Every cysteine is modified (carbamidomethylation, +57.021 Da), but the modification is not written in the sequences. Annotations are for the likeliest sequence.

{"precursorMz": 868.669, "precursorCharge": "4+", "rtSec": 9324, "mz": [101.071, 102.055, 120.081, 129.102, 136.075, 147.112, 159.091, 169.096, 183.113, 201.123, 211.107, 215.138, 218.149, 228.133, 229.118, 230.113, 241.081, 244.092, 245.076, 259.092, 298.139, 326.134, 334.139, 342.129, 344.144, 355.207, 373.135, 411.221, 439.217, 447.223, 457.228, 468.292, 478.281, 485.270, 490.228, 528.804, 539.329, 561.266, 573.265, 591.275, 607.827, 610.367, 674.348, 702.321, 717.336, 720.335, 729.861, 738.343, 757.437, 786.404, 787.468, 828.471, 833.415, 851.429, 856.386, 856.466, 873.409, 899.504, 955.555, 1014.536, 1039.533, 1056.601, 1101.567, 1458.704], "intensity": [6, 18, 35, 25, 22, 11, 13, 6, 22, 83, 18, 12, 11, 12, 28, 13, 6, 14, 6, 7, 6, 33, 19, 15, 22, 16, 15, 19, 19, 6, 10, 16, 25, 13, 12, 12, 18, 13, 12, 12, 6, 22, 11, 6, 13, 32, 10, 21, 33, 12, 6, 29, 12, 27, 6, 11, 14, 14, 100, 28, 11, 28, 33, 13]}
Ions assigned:
101.07  imm(Q)
102.06  a1
120.08  imm(F)
129.10  y1-H2O
147.11  y1
201.12  a2
211.11  b2-H2O
218.15  y2
229.12  b2
241.08  internal EE-H2O
244.09  internal EN
245.08  internal DE
259.09  internal EE
326.13  b3-H2O
342.13  internal PDE
344.14  b3
355.21  y3
373.14  internal EEN
439.22  b4-H2O
457.23  b4
468.29  y4
539.33  y5
607.83  y12^2
610.37  y6
729.86  y14^2
757.44  y7
786.40  y15^2
828.47  y8
899.50  y9
1014.54  y10
1039.53  b10-H2O
1101.57  y11
Best match: EVDLQSLKGSPDEENEEIEDLSDAAFAALHAK at M+1
Certainty: highly likely
Modifications: none; Elemental formula: C148H232N38O58; Intensity explained: 53%; Protein: KAT8 regulatory NSL complex subunit 1 (KANSL1, Q7Z3B3); Protein positions: 892-923; Organism: Homo sapiens; Residues whose order the peaks leave open: E1-V2, Q5-E17, E19-D20

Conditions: The sample comes from Homo sapiens. Sample conditions: method: strong cation exchange fractionation; extract: strong cation exchange peptide fraction; fraction: SCX fraction 4. The proteins were cleaved with trypsin. The data were collected using HCD fragmentation.